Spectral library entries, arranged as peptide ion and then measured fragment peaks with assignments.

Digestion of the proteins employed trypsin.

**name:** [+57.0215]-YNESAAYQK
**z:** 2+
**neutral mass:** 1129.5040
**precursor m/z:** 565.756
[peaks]
193.092/1.000, 667.343/0.510 (y6), 796.389/0.499 (y7), 910.427/0.317 (y8), 893.402/0.286 (y8-NH3), 438.234/0.266 (y3), 248.097/0.245, 580.302/0.231 (y5), 335.132/0.192 (b2), 910.451/0.189
1130.486/0.188, 258.140/0.184 (y2-NH3), 509.270/0.167 (y4), 796.364/0.166, 290.110/0.163, 910.403/0.157, 1130.573/0.145, 1130.534/0.127, 464.167/0.120, 796.410/0.117
136.072/0.111, 604.232/0.110 (b5-H2O), 632.303/0.108, 148.070/0.107, 257.152/0.101, 471.151/0.085, 921.394/0.085, 147.110/0.080 (y1), 262.114/0.080, 1114.475/0.070
230.111/0.068 (int(SAA)), 292.134/0.068, 1113.521/0.065, 676.261/0.061 (b6-NH3), 506.181/0.060, 275.158/0.056, 148.078/0.055, 275.174/0.055 (y2), 778.398/0.050, 876.390/0.050
240.132/0.045, 244.093/0.045 (int(NE)), 461.176/0.045, 509.288/0.045, 542.203/0.045, 778.370/0.042 (y7-H2O), 489.162/0.041, 516.159/0.041, 693.284/0.040 (b6), 129.099/0.040
419.152/0.040, 492.240/0.040 (y4-NH3), 533.200/0.040 (b4-H2O), 580.330/0.040, 581.332/0.040, 622.231/0.040, 875.400/0.040, 912.417/0.040, 922.435/0.040, 359.154/0.038 (int(ESAA))
270.107/0.036, 438.162/0.035, 548.247/0.035, 559.224/0.035
END
Confidence: 0.85